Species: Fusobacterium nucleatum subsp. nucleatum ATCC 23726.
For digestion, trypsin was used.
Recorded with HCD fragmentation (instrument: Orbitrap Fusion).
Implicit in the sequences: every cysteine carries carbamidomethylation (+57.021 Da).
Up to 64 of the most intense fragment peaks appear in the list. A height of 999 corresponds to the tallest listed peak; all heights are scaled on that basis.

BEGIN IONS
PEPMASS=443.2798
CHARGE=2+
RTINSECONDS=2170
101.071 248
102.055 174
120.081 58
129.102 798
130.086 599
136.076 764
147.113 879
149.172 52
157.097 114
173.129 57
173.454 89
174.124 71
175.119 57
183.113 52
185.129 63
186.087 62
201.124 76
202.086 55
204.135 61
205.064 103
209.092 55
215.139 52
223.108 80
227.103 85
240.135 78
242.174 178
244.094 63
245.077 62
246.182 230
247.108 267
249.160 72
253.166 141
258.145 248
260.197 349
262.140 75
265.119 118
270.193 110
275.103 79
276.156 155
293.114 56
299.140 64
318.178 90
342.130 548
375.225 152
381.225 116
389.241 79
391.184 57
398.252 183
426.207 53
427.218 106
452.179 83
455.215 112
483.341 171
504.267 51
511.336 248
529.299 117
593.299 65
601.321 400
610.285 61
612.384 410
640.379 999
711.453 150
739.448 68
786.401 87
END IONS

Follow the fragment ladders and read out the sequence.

Precursor at m/z 443.2798 and 2+, hence neutral mass 884.545 Da.

y ions, from the C-terminus, starting at water plus a proton (19.018):
y1 147.113: +128.095 = K
y2 246.182: +99.069 = V
y3 375.225: +129.043 = E
What remains between the final y ion and the whole peptide (MH+)? 510.33 = a gap, left open

Beginning at a proton (1.007), read the b ions from the N-terminus:
b2 270.193: +269.186 = a gap that could be L/I + R
b3 398.252: +128.059 = Q
b4 511.336: +113.084 = L/I
b5 640.379: +129.043 = E
b6 739.448: +99.069 = V
Between the last b ion and the whole peptide (MH+ - H2O): 128.09 = K

Reading, N- to C-terminus: <gap 269.186>QLEVK (unresolved stretches are given as masses). L stands for leucine or isoleucine, which have the same mass.

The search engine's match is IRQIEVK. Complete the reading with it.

269.186 = IR (calculated 269.185)
Calculated mass 884.544 Da; observed 884.545 Da.

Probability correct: 98%
Peak identities: 101.07 (imm(Q)); 102.06 (imm(E)); 129.10 (y1-H2O); 130.09 (y1-NH3); 147.11 (y1); 246.18 (y2); 253.17 (b2-NH3); 270.19 (b2); 375.23 (y3); 381.23 (b3-NH3); 398.25 (b3); 483.34 (a4); 511.34 (b4); 612.38 (a5); 640.38 (b5); 711.45 (a6); 739.45 (b6)